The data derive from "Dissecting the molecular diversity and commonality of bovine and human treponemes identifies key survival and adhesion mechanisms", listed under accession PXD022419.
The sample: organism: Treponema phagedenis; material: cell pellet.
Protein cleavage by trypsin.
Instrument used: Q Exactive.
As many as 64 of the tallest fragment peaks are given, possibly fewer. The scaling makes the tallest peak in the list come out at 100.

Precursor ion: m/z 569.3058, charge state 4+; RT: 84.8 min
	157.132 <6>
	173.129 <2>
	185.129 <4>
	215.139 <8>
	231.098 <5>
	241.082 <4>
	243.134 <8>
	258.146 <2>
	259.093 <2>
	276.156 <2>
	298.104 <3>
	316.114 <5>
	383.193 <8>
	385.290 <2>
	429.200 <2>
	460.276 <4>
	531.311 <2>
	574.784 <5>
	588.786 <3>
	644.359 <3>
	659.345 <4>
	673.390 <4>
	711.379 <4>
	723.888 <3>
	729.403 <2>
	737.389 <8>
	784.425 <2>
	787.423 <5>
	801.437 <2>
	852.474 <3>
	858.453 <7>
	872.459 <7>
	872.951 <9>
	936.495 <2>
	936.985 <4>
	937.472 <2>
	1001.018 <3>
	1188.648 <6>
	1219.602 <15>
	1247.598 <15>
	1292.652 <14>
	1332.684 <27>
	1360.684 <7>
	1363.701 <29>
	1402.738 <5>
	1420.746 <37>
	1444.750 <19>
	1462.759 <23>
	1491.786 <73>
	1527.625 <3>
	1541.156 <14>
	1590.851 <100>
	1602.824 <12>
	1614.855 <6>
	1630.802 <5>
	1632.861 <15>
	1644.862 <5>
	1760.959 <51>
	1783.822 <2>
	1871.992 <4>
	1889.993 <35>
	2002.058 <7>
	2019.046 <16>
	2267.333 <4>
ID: no reliable match